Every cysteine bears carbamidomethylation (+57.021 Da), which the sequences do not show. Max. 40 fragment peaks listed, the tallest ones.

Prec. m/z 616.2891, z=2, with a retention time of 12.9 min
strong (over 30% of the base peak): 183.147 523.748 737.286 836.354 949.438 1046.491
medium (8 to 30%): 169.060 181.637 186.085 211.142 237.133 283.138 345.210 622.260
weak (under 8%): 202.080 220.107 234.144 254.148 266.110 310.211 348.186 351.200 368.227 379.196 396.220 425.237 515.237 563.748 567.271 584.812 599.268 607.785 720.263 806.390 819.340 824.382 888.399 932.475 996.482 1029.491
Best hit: ANPLVDNCNSK [confident, 99%]
Modifications: only the fixed ones; Precursor error: -2.1 ppm; Bond coverage: 7 of 10
Ions assigned:
y2 234.144
y3 348.186
y5 622.260
y6 737.286
y7 836.354
y8 949.438
y9 1046.491
y9 2+ 523.748
b2 186.085
b3 283.138
b4 396.220
y6-NH3 720.263
y9-NH3 2+ 515.237
b2-NH3 169.060
b3-NH3 266.110
b4-NH3 379.196
a4 368.227
int PL-CO 183.147
int NS 202.080
int PL 211.142
int PLV 310.211
int PLVD 425.237

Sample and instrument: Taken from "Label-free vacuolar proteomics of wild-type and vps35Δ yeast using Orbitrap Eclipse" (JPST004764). Material from Saccharomyces cerevisiae was analysed. Conditions of this sample: strain: BY4741; material: isolated vacuoles; genotype: wild type; time: stationary phase. The proteins had been digested by trypsin. The instrument was Orbitrap Eclipse, and the fragmentation method was HCD.